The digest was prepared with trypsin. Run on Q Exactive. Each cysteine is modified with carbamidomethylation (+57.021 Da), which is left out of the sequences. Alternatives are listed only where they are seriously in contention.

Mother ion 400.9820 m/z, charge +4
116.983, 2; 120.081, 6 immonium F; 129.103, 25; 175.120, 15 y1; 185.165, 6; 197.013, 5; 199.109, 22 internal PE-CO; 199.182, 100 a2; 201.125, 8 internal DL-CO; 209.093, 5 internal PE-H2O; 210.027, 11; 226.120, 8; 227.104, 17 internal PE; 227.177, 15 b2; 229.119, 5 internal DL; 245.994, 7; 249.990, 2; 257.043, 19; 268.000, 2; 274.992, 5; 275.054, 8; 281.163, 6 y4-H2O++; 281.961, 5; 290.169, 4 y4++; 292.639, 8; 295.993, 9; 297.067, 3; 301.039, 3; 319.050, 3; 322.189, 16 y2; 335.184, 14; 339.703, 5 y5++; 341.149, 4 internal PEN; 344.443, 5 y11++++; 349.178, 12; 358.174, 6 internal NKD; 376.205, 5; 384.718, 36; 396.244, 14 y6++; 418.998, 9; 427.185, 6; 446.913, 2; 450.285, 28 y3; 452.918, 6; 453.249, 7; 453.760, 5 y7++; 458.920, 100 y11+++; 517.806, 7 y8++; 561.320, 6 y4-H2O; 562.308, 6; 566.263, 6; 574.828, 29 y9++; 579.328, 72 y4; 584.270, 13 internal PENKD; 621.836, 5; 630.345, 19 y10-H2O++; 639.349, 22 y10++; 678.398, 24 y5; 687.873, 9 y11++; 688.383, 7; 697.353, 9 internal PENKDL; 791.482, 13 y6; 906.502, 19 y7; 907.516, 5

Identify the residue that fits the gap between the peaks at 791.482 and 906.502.
The gap comes to 115.020. The residue that fits is aspartate (D), residue mass 115.027.

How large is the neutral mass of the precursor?
Neutral mass: 1599.899 Da; formula: (m/z − 1.00728) × 4.

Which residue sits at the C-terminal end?
Arginine (R).

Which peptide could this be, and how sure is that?
LIPENKDLVEKFR - 0.99